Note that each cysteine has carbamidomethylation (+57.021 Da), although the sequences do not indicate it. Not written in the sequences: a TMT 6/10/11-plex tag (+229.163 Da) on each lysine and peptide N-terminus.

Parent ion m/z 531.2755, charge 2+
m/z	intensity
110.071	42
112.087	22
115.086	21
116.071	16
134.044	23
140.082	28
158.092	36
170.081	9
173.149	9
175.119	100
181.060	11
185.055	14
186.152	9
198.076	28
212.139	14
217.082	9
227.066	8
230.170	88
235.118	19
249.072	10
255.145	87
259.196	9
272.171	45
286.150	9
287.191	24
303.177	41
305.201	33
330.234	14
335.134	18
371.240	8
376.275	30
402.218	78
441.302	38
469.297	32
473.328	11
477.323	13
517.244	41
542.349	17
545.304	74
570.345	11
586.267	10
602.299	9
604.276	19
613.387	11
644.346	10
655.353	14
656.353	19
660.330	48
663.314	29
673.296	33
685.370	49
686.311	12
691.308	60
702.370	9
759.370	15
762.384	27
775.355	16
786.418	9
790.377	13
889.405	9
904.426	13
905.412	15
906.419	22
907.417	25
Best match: GN(deam)DSSVPR
Est. probability: 0.99
Other possibilities: none found
Calculated mass: 1060.5352 Da
Intensity explained: 53%
Backbone bonds with an ion: 7 of 7
Source protein: Sec1 family domain-containing protein 1 (SCFD1, Q8WVM8)
Species: Homo sapiens
Peak identities:
immonium R-NH3 112.09
y1-NH3 158.09
y1 175.12
whole tag 230.17
y2-NH3 255.15
a1 259.20
y2 272.17
b1 287.19
y3 371.24
b2 402.22
b3 517.24
y5 545.30
b4-H2O 586.27
b4 604.28
y6 660.33
a5 663.31
b5-H2O 673.30
b5 691.31
a6 762.38
y7 775.36
b6 790.38

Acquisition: Biological source: Homo sapiens. Sample details: strain: KKU-055; material: biliary tract cancer cells; extract: whole proteome. Cleavage enzyme: trypsin. Which instrument? Q Exactive.